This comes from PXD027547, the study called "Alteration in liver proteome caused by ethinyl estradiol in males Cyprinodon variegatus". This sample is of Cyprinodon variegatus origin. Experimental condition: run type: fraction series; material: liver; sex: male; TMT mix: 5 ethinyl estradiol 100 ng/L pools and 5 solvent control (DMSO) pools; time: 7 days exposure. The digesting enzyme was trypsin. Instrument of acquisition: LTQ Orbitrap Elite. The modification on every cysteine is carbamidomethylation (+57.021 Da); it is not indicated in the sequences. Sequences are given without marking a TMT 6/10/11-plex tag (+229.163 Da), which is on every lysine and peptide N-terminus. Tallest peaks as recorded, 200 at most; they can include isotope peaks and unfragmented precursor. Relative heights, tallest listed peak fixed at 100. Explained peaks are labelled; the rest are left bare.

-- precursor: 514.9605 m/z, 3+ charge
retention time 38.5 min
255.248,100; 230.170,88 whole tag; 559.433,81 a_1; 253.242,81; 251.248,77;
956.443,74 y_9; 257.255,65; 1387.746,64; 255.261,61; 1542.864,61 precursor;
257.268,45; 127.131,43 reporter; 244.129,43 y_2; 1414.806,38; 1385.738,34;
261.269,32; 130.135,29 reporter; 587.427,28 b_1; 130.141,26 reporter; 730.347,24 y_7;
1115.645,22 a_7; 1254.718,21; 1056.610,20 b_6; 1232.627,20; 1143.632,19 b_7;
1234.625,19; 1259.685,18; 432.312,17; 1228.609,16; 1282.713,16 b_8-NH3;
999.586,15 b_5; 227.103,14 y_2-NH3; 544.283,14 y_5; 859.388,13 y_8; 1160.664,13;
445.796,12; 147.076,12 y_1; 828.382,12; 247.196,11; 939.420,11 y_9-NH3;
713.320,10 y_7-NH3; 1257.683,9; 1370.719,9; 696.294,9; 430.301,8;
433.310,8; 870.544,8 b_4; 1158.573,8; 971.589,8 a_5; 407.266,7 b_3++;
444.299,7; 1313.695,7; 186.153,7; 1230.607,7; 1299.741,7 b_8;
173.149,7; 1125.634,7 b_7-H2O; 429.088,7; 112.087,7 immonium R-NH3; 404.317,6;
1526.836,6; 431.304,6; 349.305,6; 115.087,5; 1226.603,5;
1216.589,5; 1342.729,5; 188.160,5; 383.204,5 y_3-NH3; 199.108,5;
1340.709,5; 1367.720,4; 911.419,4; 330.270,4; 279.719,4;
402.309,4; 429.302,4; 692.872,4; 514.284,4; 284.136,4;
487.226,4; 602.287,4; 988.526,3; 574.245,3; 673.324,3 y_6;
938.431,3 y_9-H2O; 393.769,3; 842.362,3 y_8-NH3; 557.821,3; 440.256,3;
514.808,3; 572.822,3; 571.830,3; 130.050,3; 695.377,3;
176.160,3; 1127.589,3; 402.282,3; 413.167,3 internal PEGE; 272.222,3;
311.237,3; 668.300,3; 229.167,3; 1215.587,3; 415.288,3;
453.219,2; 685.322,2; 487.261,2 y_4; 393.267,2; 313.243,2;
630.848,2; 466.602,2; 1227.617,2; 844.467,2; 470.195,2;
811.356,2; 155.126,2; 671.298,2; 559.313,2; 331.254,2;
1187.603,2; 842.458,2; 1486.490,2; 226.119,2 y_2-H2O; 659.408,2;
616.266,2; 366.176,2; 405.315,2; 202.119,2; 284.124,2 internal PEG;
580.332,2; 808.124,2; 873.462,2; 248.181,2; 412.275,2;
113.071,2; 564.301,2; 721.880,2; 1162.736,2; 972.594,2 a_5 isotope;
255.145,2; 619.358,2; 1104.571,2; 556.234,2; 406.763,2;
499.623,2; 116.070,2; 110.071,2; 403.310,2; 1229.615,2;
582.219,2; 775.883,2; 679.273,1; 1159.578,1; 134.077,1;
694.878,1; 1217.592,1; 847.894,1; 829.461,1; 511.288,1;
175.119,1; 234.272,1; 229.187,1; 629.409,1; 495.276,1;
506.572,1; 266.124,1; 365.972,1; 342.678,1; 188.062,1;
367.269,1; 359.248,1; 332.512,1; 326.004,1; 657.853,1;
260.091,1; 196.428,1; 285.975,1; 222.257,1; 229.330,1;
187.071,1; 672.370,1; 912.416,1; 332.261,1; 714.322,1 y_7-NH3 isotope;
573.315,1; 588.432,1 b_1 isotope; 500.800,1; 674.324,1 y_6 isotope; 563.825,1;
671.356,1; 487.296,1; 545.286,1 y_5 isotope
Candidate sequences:
1. KPEGEGSRPQ (confidence 99%)
PTMs: only the fixed ones; Formula: C60[13C]8H113N17[15N]2O21; Monoisotopic mass: 1541.8567 Da; Precursor mass error: +1.9 ppm; Intensity explained: 39%; Backbone bonds with an ion: 9 of 9; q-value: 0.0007; Taxon: Cyprinodon variegatus; Cleavage: one end was not made by the enzyme